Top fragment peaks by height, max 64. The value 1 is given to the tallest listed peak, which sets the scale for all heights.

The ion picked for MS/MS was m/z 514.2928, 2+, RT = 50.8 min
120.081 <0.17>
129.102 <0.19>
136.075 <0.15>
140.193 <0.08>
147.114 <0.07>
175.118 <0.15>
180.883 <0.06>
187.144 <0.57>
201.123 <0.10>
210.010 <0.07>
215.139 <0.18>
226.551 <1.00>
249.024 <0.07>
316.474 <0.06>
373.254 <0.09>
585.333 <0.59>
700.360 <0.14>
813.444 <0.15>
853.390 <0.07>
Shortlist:
- TLIDPDVVR	99%
Modified residues: none | Calculated mass: 1026.5710 Da | Mass error: +0.1 ppm | Bond coverage: 5 of 8 | Observed mass: 1026.571 Da
Explained peaks: 175.12 [y1+], 373.25 [y3+], 585.33 [y5+], 700.36 [y6+], 813.44 [y7+], 215.14 [b2+], 187.14 [a2+]

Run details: The origin of the sample is Fomitopsis pinicola. The digest was prepared with trypsin. These spectra were measured on Orbitrap Exploris 480.